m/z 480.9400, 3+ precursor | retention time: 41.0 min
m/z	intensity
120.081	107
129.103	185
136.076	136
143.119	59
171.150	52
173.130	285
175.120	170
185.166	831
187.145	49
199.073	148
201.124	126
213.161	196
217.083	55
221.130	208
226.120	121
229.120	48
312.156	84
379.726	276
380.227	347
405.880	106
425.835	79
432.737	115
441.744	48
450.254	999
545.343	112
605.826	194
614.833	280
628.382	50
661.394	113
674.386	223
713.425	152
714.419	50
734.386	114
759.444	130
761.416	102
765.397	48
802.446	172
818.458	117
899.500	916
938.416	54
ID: LVESLPQEIKAN[+0.9840]V
Reliability: 0.90
Mods: deamidation on N12; Formula: C64H109N15O22; Theoretical neutral mass: 1439.7872 Da; Precursor mass error: +7.6 ppm; Backbone bonds with an ion: 5 of 12; Protein match: Large ribosomal subunit protein bL12m (MRPL12, P52815); Location: 164-176; Order not shown by the fragments: L1-V2, E3-L5, I9-V13
What each peak is: 185.166 a2, 213.161 b2, 441.744 y8-NH3^2, 450.254 y8^2, 545.343 y5, 605.826 y11-H2O^2, 614.833 y11^2, 674.386 y6, 802.446 y7, 899.500 y8

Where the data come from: Sample species: Homo sapiens. The peptide ions were fragmented by HCD.